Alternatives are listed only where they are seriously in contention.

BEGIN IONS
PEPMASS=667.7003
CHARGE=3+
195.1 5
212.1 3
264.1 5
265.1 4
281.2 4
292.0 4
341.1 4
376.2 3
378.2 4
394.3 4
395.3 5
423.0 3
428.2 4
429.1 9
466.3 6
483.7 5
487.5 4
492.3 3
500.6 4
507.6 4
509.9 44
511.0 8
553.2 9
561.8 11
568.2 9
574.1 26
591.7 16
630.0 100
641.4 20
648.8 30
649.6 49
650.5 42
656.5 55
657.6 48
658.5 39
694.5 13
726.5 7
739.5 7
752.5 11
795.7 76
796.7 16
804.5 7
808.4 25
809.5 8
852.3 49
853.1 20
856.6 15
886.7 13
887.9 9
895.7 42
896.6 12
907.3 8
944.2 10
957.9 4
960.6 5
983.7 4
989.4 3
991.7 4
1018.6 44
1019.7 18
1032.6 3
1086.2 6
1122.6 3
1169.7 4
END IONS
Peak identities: 195.1 is b2-NH3, 212.1 is b2, 281.2 is b3-H2O, 394.3 is b4-H2O, 492.3 is b9++, 509.9 is y10++, 574.1 is y11++, 630.0 is y18+++, 694.5 is y13++, 795.7 is y15++, 808.4 is y8, 809.5 is y8 iso1, 852.3 is y16++, 886.7 is y17-H2O++, 895.7 is y17++, 944.2 is y18++, 983.7 is b9, 1018.6 is y10, 1019.7 is y10 iso1
Proposed peptide: NPSLSDQLKPLSATTLSTK
Confidence in the match: near certain
Competing matches: none
Mods: none; Elemental formula: C86H149N23O31; Theoretical neutral mass: 2000.0790 Da; Bond coverage: 8 of 18; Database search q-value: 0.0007

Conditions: The sample comes from Populus tremula x Populus alba. Sample details: strain: INRA 717-1B4; material: leaf; extract: chitin bead affinity pull-down, SDS-PAGE gel slice in-gel tryptic digest. The proteins had been digested by trypsin. Mass spectrometer used: LTQ Orbitrap Velos. Expect fragment mass errors of up to 0.5 m/z.